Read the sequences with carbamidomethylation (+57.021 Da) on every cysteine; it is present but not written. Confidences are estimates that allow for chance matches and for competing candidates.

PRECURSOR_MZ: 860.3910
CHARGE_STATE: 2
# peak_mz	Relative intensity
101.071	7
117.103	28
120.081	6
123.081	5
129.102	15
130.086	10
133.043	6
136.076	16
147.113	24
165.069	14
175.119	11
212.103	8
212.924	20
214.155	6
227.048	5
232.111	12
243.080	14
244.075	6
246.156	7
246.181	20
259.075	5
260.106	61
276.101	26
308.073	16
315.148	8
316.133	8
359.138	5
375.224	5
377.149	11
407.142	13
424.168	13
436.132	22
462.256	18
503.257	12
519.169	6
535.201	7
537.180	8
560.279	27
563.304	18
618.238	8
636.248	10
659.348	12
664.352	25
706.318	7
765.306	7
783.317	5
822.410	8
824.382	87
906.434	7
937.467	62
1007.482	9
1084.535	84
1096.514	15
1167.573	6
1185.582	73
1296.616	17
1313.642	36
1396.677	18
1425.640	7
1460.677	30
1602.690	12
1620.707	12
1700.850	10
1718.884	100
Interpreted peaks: 147.113 y1 +K; 246.181 y2 +V; 375.224 y3 +E; 462.256 y4 +S; 563.304 y5 +T; 664.352 y6 +T; 824.382 y7 +C; 937.467 y8 +I; 1084.535 y9 +F; 1185.582 y10 +T; 1313.642 y11 +Q; 1460.677 y12 +M[+15.9949]; 1620.707 y13 +C; 260.106 b2 +VC; 407.142 b3 +M[+15.9949]; 535.201 b4 +Q; 636.248 b5 +T; 783.317 b6 +F; 129.102 y1-H2O; 130.086 y1-NH3; 1167.573 y10-H2O; 1296.616 y11-NH3; 1396.677 y12-CH4SO; 1602.690 y13-H2O; 618.238 b5-H2O; 765.306 b6-H2O; 232.111 a2; 276.101 internal M[+15.9949]Q; 308.073 internal CM[+15.9949]; 359.138 internal M[+15.9949]QT-H2O; 377.149 internal M[+15.9949]QT; 436.132 internal CM[+15.9949]Q; 537.180 internal CM[+15.9949]QT; 101.071 imm Q; 120.081 imm F; 133.043 imm C(cam)
Assignment: VCM[+15.9949]QTFICTTSEVK, confident
Elemental formula: C71H118N18O25S3
Monoisotopic mass: 1718.7678 Da
Precursor mass error: -0.2 ppm
Explained intensity: 67%
Bonds covered: 13 of 13
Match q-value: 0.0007
Protein match: Uncharacterized protein At2g23090-like (LOC104238408, A0A1U7XG63)
Position in protein: 41-54
Order not shown by the fragments: none

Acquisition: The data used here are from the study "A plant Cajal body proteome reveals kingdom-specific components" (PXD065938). The material is from Nicotiana benthamiana. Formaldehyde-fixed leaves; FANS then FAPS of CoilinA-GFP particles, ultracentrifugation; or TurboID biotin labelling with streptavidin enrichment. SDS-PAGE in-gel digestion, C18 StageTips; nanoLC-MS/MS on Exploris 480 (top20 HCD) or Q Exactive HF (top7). Experimental condition: material: leaf; extract: streptavidin-enriched biotinylated proteins; treatment: biotin labelling; method: Q Exactive HF, top7; pooled peak list. The protease here was trypsin. These are deconvoluted peaks, so an ion of higher charge, the precursor included, can appear at its 1+ m/z.